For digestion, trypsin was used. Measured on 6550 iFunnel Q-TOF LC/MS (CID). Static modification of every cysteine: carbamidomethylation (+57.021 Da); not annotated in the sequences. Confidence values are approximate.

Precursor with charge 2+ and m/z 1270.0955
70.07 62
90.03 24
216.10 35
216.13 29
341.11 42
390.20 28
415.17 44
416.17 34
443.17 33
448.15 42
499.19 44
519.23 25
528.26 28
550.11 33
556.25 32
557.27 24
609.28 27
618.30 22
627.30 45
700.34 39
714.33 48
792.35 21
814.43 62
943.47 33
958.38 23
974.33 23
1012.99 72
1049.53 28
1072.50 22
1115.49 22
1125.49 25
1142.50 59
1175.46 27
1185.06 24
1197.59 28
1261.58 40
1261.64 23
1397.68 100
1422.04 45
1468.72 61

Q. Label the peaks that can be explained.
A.
y3 390.20
y4 519.23
y5 618.30
y7 814.43
y8 943.47
y9 1072.50
y12 1397.68
y13 1468.72
b4 415.17
b7 714.33
b9 958.38
b11 1142.50
y6-NH3 700.34
b5-NH3 499.19
b11-NH3 1125.49
p-NH3^2+ 1261.58
internal PTDEIA 627.30
Imm-P 70.07

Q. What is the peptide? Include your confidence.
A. GNWGTPTDEIAPEVEEPVVENEK
Certainty: 99%

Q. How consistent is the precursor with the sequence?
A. The calculated m/z is 1270.0954, so the error is +0.1 ppm.

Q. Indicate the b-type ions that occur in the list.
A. b4, b7, b9 and b11.

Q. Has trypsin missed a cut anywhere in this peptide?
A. None.

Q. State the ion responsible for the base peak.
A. That's y12 at m/z 1397.68, in other words the last 12 residues (PEVEEPVVENEK), charge 1+.